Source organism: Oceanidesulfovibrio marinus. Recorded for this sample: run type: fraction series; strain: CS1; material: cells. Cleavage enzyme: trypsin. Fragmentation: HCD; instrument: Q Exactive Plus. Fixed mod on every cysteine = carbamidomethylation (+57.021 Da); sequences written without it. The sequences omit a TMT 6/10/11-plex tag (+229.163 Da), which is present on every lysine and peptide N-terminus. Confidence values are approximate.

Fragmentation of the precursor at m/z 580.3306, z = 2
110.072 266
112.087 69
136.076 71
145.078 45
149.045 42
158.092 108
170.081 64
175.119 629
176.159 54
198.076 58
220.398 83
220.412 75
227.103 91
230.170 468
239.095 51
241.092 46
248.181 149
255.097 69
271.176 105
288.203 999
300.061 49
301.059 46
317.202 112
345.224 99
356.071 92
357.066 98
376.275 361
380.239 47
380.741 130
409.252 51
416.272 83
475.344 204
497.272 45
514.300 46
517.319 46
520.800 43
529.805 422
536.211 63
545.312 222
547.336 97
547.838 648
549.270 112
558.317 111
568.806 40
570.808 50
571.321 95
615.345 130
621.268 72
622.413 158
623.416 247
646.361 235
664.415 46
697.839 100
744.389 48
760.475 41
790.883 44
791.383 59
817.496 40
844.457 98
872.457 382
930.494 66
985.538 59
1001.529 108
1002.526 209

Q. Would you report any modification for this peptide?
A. None to report.

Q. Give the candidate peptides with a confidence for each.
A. SVETPELR
Match probability: 0.99

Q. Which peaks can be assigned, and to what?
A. [(112.09, "imm. R-NH3"), (158.09, "y1-NH3"), (175.12, "y1"), (230.17, "cleaved tag"), (271.18, "y2-NH3"), (288.20, "y2"), (317.20, "b1"), (416.27, "b2"), (497.27, "y4-NH3"), (514.30, "y4"), (517.32, "a3"), (545.31, "b3"), (571.32, "prec-H2O++"), (615.35, "y5"), (646.36, "b4"), (744.39, "y6"), (844.46, "a6"), (872.46, "b6"), (985.54, "b7")]

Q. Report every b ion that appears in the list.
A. b1, b2, b3, b4, b6 and b7.

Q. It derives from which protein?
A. Uncharacterized protein (DQK91_18470, A0A6P1ZF89), residues 290 to 297 (other genes whose proteins hold it: 1).

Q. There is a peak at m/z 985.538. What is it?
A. The m/z 985.538 peak is b7, meaning the first 7 residues (SVETPEL), charge 1+.

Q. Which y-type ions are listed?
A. y1, y2, y4, y5 and y6.